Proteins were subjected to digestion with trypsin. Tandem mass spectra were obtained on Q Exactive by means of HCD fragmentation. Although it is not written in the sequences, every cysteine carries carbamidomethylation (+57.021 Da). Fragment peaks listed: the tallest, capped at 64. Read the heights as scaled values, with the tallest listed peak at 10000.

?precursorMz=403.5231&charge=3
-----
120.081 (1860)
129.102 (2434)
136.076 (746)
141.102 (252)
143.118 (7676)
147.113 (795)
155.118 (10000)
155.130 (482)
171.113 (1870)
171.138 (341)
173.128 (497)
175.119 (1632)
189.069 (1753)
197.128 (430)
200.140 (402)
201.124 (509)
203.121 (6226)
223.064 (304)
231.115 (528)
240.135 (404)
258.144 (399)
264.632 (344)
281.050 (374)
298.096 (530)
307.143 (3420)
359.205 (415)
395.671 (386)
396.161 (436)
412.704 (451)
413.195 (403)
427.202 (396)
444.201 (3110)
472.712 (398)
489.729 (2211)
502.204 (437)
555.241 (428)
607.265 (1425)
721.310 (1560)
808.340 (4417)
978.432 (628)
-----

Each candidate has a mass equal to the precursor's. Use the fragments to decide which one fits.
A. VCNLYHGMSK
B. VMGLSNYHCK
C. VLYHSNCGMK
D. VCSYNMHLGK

Answer: B
A count of matched b and y ions gives 2 for A, 10 for B, 2 for C and 2 for D.

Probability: 0.99
Fragment ions: 147.113 y1, 307.143 y2, 444.201 y3, 607.265 y4, 721.310 y5, 808.340 y6, 978.432 y8, 489.729 y8^2, 555.241 y9^2, 231.115 b2, 129.102 y1-H2O, 395.671 y6-H2O^2, 396.161 y6-NH3^2, 203.121 a2, 143.118 int(GL-CO), 171.113 int(GL), 173.128 int(LS-CO), 189.069 int(MG), 201.124 int(LS), 240.135 int(GLS-H2O), 258.144 int(GLS), 298.096 int(HC), 502.204 int(SNYH), 136.076 immonium Y